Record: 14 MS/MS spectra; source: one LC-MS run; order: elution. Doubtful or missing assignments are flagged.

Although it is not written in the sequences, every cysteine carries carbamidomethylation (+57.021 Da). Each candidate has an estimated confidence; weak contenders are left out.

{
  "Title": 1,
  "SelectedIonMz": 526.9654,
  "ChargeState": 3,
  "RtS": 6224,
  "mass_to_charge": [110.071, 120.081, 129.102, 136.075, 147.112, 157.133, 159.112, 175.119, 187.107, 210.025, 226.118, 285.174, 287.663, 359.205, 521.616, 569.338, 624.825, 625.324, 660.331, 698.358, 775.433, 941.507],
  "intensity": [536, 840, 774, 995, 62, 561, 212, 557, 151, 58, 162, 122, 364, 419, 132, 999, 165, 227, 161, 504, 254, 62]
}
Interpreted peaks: 120.081 imm F | 159.112 a2+ | 175.119 y1+ | 187.107 b2+ | 226.118 internal-PGA | 285.174 y5++ | 359.205 y3+ | 569.338 y5+ | 941.507 y9+
Best candidate: VSPRTPPGAFPLPSR (55%) / VSPKPQPGAFPLPSR isolated at M+1 (20%) / anything else (25%)
Measured neutral mass: 1577.874 Da

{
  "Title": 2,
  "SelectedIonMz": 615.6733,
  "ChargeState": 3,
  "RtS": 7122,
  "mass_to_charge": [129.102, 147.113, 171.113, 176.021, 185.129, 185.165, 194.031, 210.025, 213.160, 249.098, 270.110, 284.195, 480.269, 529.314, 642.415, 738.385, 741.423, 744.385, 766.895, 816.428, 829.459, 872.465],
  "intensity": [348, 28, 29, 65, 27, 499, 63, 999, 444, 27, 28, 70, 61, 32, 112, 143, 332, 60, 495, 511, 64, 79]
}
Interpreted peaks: 129.102 y1-H2O+ | 147.113 y1+ | 185.165 a2+ | 213.160 b2+ | 738.385 y13++ | 766.895 y14++ | 816.428 y15++
Best candidate: VLVGPFSNREQLTGAQK isolated at M+1 (90%)
Measured neutral mass: 1843.998 Da (M+1 peak)
Order not shown by the fragments: V1-L2, P5-Q16

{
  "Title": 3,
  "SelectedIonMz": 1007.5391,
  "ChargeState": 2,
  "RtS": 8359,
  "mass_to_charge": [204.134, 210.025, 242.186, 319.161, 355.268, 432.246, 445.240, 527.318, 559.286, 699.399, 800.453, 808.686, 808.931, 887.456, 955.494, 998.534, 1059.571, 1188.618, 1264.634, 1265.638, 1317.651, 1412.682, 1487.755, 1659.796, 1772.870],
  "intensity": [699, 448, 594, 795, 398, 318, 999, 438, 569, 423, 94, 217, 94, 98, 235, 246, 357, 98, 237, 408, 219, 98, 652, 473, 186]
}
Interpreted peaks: 204.134 y2+ | 242.186 b2+ | 319.161 y3+ | 355.268 b3+ | 432.246 y4+ | 527.318 b5+ | 699.399 y7+ | 800.453 y8+ | 955.494 b9+ | 998.534 precursor-H2O++ | 1059.571 y11+ | 1188.618 y12+ | 1317.651 y13+ | 1487.755 y15+ | 1659.796 y17+ | 1772.870 y18+
Best candidate: LKIGN[+0.9840]GLEEGTTTGPLIDGK (99%)
Measured neutral mass: 2013.064 Da
Order not shown by the fragments: L1-K2, G4-N5, G6-L7, G10-T12, G14-L16, G19-K20

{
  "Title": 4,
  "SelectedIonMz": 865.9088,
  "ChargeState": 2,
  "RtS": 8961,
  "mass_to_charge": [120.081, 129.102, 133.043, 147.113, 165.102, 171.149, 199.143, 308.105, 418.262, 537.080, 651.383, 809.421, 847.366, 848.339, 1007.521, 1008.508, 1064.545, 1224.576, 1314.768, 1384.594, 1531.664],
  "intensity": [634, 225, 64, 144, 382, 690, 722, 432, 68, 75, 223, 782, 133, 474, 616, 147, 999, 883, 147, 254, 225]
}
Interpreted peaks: 120.081 imm F | 129.102 y1-H2O+ | 133.043 imm C(cam) | 147.113 y1+ | 171.149 a2+ | 199.143 b2+ | 308.105 internal-FC | 418.262 y4+ | 809.421 y7+ | 1007.521 y9+ | 1064.545 y10+ | 1224.576 y11+ | 1384.594 y12+ | 1531.664 y13+
Best candidate: VVFCCGPTPYMTAVK isolated at M+1 (99%)
Measured neutral mass: 1729.803 Da (M+1 peak)
Order not shown by the fragments: P7-T8, P9-M11, T12-V14

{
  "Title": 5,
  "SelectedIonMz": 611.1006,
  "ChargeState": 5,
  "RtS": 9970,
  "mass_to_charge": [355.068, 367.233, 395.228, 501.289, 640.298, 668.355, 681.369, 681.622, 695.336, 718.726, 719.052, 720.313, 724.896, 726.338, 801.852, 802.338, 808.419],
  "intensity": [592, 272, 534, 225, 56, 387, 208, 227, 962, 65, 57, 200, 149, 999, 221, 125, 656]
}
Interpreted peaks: 640.298 y11++ | 668.355 b12++ | 720.313 y12++ | 724.896 b13++ | 801.852 y13++ | 808.419 y7-H2O+
Best candidate: RSPRPDDVAIDILYCGVCHSDIHQAR isolated at M+1 (60%) / anything else (40%)
Measured neutral mass: 3050.467 Da (M+1 peak)

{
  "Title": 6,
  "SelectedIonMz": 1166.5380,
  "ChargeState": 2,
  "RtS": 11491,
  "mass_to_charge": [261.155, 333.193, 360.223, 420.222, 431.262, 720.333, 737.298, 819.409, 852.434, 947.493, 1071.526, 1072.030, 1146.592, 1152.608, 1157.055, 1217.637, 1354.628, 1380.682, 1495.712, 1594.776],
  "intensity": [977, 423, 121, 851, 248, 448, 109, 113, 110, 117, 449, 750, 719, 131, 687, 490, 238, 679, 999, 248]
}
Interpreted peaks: 261.155 y2+ | 360.223 y3+ | 431.262 y4+ | 720.333 y6+ | 737.298 b6+ | 819.409 y7+ | 947.493 y8+ | 1146.592 y10+ | 1157.055 precursor-H2O++ | 1217.637 y11+ | 1380.682 y12+ | 1495.712 y13+ | 1594.776 y14+
Best candidate: FTTEEEVDYAAQKVCEAVNK isolated at M+1 (99%)
Measured neutral mass: 2331.061 Da (M+1 peak)
Order not shown by the fragments: F1-E6, A11-Q12, C15-E16, N19-K20

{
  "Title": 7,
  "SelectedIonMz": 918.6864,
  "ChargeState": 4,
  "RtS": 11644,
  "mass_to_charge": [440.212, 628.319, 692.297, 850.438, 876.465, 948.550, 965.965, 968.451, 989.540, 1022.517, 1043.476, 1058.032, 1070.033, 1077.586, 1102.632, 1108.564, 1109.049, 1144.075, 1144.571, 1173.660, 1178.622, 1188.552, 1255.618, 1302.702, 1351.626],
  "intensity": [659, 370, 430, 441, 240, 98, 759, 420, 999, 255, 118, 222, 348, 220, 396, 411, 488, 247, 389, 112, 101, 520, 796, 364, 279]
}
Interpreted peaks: 692.297 b13++ | 965.965 y18++ | 1022.517 y19++ | 1058.032 y20++ | 1108.564 y21++ | 1144.075 y22++ | 1144.571 y22++ 13C
Best candidate: HGMLGQQSETDQAATAINEMSATVHHIAQHAGATR isolated at M+2 (50%) / HGMIGQQSETDQAATAINEMSATVHHIAQHAGATR isolated at M+2 (10%) / anything else (40%)
Measured neutral mass: 3670.716 Da (M+2 peak)

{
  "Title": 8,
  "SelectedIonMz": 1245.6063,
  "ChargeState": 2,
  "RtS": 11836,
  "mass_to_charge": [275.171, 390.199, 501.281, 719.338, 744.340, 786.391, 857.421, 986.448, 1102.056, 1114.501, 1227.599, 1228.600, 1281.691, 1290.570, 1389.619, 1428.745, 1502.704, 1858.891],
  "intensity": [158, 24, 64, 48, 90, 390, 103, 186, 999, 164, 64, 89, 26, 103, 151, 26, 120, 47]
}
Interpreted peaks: none
Best candidate: not identified
Measured neutral mass: 2489.198 Da

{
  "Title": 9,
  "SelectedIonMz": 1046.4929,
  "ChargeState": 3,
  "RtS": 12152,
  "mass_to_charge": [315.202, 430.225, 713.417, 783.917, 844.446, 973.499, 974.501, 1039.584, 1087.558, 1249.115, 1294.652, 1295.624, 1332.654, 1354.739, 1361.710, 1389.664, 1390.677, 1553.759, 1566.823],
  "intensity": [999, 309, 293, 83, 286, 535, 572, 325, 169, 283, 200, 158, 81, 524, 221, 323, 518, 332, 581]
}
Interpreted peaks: 315.202 y3+ | 430.225 y4+ | 713.417 y7+ | 844.446 y8+ | 973.499 y9+ | 974.501 y9+ 13C | 1332.654 y12+ | 1389.664 y13+ | 1390.677 y13+ 13C
Best candidate: VKNGSGNYGYNAATGEYGDMIEMGILDPAK isolated at M+2 (30%) / VKQGSGNYGYNAASGEYGDMIEMGILDPAK isolated at M+2 (30%) / anything else (40%)
Measured neutral mass: 3136.457 Da (M+2 peak)

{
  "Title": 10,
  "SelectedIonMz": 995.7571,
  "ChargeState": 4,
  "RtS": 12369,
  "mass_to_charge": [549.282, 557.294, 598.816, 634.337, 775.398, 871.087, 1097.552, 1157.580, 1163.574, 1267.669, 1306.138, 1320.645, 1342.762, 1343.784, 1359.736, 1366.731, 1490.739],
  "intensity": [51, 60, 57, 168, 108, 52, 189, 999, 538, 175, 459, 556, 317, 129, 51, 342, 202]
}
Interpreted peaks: 549.282 b10++ | 598.816 b11++ | 634.337 b12++ | 871.087 y26+++ | 1097.552 b10+ | 1163.574 y23++ | 1267.669 b12+ | 1306.138 y26++ | 1366.731 b13+
Best candidate: ELANRDDLIGVAVPGMPAGSPGMEVDGVSHAYQVIGLNK isolated at M+3 (60%) / anything else (40%)
Measured neutral mass: 3978.999 Da (M+3 peak)

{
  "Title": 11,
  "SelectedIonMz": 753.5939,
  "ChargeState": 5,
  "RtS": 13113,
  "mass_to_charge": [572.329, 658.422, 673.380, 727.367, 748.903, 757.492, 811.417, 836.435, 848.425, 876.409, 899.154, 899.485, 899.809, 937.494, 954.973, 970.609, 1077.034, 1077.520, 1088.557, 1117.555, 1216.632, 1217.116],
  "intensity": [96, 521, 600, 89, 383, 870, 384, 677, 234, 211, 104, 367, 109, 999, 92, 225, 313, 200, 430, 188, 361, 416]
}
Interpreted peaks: 572.329 y4+ | 673.380 y5+ | 811.417 y21+++ | 836.435 y6+ | 937.494 y7+ | 1088.557 b10+ | 1216.632 y21++
Best candidate: LVDFKPGTTEIQPALAERWDISADGLTYTFHLR isolated at M+3 (60%) / anything else (40%)
Measured neutral mass: 3762.933 Da (M+3 peak)

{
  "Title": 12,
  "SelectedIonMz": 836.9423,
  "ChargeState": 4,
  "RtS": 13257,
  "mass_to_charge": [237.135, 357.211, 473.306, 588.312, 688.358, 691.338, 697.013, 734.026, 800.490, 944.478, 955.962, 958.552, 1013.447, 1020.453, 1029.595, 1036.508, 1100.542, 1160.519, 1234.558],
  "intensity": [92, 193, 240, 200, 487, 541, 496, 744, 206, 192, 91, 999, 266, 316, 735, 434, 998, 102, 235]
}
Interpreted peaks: 357.211 b3+ | 473.306 y4+ | 691.338 b18+++ | 734.026 b19+++ | 800.490 y7+ | 958.552 y9+ | 1029.595 y10+ | 1036.508 b18++ | 1100.542 b19++
Best candidate: KLDPNLDHESPLHELFADQLASADLVVLNK isolated at M+3 (60%) / anything else (40%)
Measured neutral mass: 3343.740 Da (M+3 peak)

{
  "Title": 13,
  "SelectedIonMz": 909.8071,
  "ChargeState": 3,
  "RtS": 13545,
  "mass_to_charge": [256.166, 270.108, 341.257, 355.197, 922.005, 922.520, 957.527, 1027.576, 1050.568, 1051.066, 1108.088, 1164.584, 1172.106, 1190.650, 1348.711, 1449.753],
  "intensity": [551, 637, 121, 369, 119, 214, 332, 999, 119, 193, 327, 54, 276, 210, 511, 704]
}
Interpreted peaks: 270.108 b3+ | 922.005 y18++ | 957.527 y19++ | 1050.568 y20++ | 1051.066 y20++ 13C | 1108.088 y21++ | 1172.106 y22++
Best candidate: GPDIQDWAATGLLDADVLKDVAKEGK isolated at M+2 (40%) / GPDIQDWAATGLLDGDVLKGVAKEEK isolated at M+2 (20%) / anything else (40%)
Measured neutral mass: 2726.399 Da (M+2 peak)

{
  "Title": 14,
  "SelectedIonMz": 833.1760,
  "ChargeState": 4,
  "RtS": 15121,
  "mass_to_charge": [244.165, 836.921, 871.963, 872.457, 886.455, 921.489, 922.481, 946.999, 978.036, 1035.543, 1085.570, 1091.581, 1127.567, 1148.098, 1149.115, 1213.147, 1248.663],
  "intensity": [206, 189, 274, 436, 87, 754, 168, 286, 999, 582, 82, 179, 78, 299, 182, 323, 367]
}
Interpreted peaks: 244.165 y2+ | 871.963 y16++ | 872.457 y16++ 13C | 921.489 y17++ | 978.036 y18++ | 1149.115 y21++ | 1213.147 y23++ | 1248.663 y24++
Best candidate: GMGGAMDLVAGADNIIVTMTHASKDGESKLLPK isolated at M+2 (90%)
Measured neutral mass: 3328.675 Da (M+2 peak)
Order not shown by the fragments: G1-V9, G11-A12, D13-I15, T18-L31, P32-K33

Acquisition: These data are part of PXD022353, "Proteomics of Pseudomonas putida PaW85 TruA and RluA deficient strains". The sample under study is from Pseudomonas putida KT2440. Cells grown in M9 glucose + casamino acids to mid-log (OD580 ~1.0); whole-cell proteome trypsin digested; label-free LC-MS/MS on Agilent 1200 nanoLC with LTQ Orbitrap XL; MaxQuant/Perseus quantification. The sample: strain: PaW85 (KT2440 isogenic); material: whole cells; genotype: truA deletion; medium: M9 glucose + casamino acids; time: mid-log phase. The protein sample was treated with trypsin for digestion. The measurements were made on LTQ Orbitrap XL.